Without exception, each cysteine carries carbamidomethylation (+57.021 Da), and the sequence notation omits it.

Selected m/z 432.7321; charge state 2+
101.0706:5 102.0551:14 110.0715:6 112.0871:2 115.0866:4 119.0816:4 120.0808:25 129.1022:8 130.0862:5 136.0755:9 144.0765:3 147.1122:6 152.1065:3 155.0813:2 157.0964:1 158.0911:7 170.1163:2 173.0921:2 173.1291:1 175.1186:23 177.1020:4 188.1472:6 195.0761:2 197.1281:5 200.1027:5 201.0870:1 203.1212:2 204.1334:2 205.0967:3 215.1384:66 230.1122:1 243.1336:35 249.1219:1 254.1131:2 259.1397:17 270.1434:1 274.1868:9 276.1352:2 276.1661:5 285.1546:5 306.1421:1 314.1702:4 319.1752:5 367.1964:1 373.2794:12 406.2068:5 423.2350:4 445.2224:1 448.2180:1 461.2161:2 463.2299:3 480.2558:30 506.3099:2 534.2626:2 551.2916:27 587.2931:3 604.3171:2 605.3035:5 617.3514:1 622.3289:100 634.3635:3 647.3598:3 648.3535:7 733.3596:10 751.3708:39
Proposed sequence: LEAAGFTR
P(correct): 0.99
Mods: none; Calculated monoisotopic mass: 863.4501 Da; Protein match: M18 family aminopeptidase (HMPREF9195_01583, A0AA87NQY1); Observed mass: 863.450 Da
Fragment matches:
175.1186: y(1)
276.1661: y(2)
423.2350: y(3)
480.2558: y(4)
551.2916: y(5)
622.3289: y(6)
751.3708: y(7)
243.1336: b(2)
314.1702: b(3)
158.0911: y(1)-NH3
259.1397: y(2)-NH3
406.2068: y(3)-NH3
463.2299: y(4)-NH3
534.2626: y(5)-NH3
604.3171: y(6)-H2O
605.3035: y(6)-NH3
733.3596: y(7)-H2O
367.1964: b(4)-H2O
215.1384: a(2)
173.0921: internal EA-CO
177.1020: internal GF-CO
200.1027: internal AAG
201.0870: internal EA
205.0967: internal GF
249.1219: internal FT
276.1352: internal AGF
306.1421: internal GFT
102.0551: imm. E
112.0871: imm. R-NH3
120.0808: imm. F

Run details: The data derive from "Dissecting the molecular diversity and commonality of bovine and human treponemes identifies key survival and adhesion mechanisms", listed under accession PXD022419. Cell pellets lysed in SDS/DTT with heating and sonication, FASP digestion with trypsin, desalted; nanoLC on a 50 cm C18 column with a 90 min gradient; Q Exactive data-dependent top-10 HCD. Recorded for this sample: material: cell pellet. Digest: trypsin. Run on Q Exactive.